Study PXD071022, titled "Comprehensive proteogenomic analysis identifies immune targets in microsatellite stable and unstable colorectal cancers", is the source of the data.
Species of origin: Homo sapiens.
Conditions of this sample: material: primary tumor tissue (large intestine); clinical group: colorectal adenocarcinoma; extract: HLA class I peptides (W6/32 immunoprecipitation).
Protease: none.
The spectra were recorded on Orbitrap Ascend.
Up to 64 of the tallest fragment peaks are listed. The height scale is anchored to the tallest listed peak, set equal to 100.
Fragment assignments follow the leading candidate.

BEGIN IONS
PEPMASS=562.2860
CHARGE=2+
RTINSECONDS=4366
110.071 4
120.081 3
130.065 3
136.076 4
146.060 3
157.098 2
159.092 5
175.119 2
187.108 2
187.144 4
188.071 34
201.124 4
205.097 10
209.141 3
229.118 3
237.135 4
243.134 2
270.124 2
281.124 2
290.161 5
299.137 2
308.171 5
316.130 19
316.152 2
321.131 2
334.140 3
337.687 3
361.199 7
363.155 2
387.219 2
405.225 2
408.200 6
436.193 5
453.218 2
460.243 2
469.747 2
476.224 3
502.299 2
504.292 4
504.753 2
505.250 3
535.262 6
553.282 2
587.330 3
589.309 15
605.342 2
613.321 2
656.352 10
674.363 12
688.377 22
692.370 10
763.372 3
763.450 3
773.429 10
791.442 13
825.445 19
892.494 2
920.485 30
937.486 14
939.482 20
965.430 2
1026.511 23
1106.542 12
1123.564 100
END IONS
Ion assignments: 205.097: y1 +W; 361.199: y2 +R; 476.224: y3 +D; 589.309: y4 +I; 688.377: y5 +V; 825.445: y6 +H; 939.482: y7 +N; 1026.511: y8 +S; 299.137: b3 +PSN; 436.193: b4 +H; 535.262: b5 +V; 763.372: b7 +ID; 460.243: b8^2 +R; 504.753: y8-H2O^2; 505.250: y8-NH3^2; 281.124: b3-H2O; 157.098: a2; 408.200: a4; 553.282: parent-H2O^2; 1123.564: parent; 110.071: immonium H; 159.092: immonium W
Leading candidate: PSNHVIDRW
Certainty: near certain
Calculated mass: 1122.5570 Da | Precursor error: +0.4 ppm | Bond coverage: 8 of 8 | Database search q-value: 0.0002 | Protein: Protein arginine N-methyltransferase 5 (PRMT5, O14744)